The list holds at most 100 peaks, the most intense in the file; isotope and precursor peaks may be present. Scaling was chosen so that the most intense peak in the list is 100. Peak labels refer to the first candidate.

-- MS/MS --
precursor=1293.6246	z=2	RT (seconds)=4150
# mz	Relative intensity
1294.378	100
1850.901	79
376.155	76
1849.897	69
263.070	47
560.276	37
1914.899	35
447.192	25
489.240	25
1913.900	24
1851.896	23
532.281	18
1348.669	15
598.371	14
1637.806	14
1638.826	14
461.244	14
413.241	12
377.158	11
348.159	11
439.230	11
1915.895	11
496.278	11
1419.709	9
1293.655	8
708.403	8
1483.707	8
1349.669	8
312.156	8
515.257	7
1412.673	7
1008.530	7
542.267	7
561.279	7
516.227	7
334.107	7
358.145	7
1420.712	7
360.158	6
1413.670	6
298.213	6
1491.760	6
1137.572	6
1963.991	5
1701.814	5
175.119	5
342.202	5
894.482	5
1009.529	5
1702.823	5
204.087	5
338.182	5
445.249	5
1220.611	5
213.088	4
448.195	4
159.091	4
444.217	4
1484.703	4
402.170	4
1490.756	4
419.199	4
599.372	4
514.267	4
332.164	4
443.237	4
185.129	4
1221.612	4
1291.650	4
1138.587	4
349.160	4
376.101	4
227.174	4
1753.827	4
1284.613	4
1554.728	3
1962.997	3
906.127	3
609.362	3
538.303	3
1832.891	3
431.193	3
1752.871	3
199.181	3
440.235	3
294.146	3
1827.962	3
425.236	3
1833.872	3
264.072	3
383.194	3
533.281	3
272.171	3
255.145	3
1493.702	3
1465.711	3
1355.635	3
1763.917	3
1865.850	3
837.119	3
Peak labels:
- 159.091: W immonium
- 175.119: y1+
- 185.129: IA internal
- 199.181: LI-CO internal
- 213.088: PD internal
- 227.174: LI internal
- 263.070: b2+
- 264.072: b2+ 13C
- 298.213: LIA internal
- 312.156: b3-CH4SO+
- 338.182: y2+
- 342.202: DLI internal
- 348.159: a3+
- 349.160: a3+ 13C
- 358.145: b3-H2O+
- 360.158: PDF internal
- 376.155: b3+
- 377.158: b3+ 13C
- 413.241: DLIA internal
- 431.193: PDFA internal
- 439.230: y3+
- 440.235: y3+ 13C
- 461.244: a4+
- 489.240: b4+
- 496.278: b5-CH4SO+
- 532.281: a5+
- 533.281: a5+ 13C
- 538.303: y4+
- 542.267: b5-H2O+
- 560.276: b5+
- 561.279: b5+ 13C
- 609.362: b6-CH4SO+
- 708.403: y6+
- 894.482: y7+
- 1008.530: y8+
- 1009.529: y8+ 13C
- 1137.572: y9+
- 1220.611: y10-CH4SO+
- 1221.612: y10-CH4SO+ 13C
- 1284.613: y10+
- 1291.650: y11-CH4SO+
- 1348.669: y12-CH4SO+
- 1349.669: y12-CH4SO+ 13C
- 1355.635: y11+
- 1412.673: y12+
- 1413.670: y12+ 13C
- 1419.709: y13-CH4SO+
- 1420.712: y13-CH4SO+ 13C
- 1465.711: y13-H2O+
- 1483.707: y13+
- 1484.703: y13+ 13C
- 1554.728: y14+
- 1637.806: y15-CH4SO+
- 1701.814: y15+
- 1702.823: y15+ 13C
- 1849.897: y17-CH4SO+
- 1850.901: y17-CH4SO+ 13C
- 1851.896: y17-CH4SO+ 13C2
- 1913.900: y17+
- 1914.899: y17+ 13C
- 1915.895: y17+ 13C2
First choice: M[Oxidation]DLIAIPDFAAGAM[Oxidation]ENWGLVTYR (confidence 99%)
Elemental formula: C116H176N28O35S2
Monoisotopic mass: 2585.2294 Da
Precursor error: +2.0 ppm
Intensity explained: 72%
Bond coverage: 19 of 22
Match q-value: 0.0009

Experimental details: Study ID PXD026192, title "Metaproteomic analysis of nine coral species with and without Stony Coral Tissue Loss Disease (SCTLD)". Experimental condition: organism: Pseudodiploria strigosa; material: coral nubbin (tissue with skeleton). The sample was digested using trypsin. The mass spectrometer was Orbitrap Fusion Lumos.